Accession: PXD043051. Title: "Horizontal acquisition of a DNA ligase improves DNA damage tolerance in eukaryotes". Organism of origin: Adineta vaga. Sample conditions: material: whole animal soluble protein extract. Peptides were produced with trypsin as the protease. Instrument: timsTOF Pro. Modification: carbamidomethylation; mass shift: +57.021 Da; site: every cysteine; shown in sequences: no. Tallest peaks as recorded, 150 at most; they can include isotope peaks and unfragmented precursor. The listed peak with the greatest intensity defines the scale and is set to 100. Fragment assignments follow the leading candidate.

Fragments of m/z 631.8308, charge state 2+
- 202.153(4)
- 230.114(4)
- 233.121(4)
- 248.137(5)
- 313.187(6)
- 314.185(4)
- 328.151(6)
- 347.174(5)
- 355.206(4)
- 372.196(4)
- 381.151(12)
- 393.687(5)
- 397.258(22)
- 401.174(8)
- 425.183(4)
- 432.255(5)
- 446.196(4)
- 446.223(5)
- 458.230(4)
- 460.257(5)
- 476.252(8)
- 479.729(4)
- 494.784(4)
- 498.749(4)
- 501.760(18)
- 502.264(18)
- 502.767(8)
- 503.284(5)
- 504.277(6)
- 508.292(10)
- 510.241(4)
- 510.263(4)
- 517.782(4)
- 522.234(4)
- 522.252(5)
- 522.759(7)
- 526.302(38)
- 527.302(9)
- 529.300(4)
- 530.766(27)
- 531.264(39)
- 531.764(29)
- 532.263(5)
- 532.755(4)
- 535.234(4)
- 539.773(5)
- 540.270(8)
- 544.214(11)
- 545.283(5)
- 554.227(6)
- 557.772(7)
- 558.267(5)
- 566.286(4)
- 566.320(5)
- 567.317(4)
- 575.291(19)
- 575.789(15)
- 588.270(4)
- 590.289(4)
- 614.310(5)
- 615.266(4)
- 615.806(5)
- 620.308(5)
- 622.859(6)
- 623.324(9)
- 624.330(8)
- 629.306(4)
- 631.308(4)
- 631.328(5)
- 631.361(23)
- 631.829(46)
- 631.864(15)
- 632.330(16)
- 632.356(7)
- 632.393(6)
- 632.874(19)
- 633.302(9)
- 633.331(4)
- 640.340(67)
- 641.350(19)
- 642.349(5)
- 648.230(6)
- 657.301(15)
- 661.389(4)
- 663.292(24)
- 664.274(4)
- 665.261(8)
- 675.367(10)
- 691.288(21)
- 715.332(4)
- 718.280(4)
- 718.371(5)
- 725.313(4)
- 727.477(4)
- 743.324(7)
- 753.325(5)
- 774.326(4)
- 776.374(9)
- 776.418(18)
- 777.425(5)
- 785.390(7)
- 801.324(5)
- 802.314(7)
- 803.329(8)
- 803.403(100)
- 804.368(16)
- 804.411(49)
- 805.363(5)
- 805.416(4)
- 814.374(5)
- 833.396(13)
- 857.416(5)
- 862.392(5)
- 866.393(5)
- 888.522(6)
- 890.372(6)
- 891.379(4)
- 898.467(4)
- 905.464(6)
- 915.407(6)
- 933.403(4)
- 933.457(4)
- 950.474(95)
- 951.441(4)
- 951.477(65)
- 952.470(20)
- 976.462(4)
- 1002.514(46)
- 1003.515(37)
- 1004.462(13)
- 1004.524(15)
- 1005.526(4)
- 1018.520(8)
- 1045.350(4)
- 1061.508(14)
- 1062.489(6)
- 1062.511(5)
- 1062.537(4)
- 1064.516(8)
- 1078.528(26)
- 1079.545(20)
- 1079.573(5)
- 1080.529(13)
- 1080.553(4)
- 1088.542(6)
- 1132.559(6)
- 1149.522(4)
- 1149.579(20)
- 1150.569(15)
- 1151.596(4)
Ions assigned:
313.187,b3
347.174,int(AQF)
381.151,int(NEH)
393.687,y6-NH3++
397.258,y3
425.183,int(FYN)
460.257,b4
508.292,y4-H2O
526.302,y4
527.302,y4 M+1
530.766,y8-H2O++
531.264,y8-NH3++
531.764,y8-NH3++ M+1
532.263,y8-NH3++ M+2
539.773,y8++
544.214,int(YNEH)
554.227,int(FYNE)
566.286,y9-H2O++
575.291,y9++
575.789,y9++ M+1
623.324,b5
631.829,precursor++
632.330,precursor++ M+1
640.340,y5
785.390,y6-H2O
803.403,y6
804.411,y6 M+1
805.416,y6 M+2
866.393,b7
933.457,y7-NH3
950.474,y7
951.477,y7 M+1
1061.508,y8-NH3
1062.511,y8-NH3 M+1
1078.528,y8
1132.559,y9-NH3
1149.579,y9
Matches: {"IAQFYNEHLK": "confident"}
Theoretical neutral mass: 1261.6455 Da
Precursor error: +1.2 ppm
Order taken from the database: H8-K10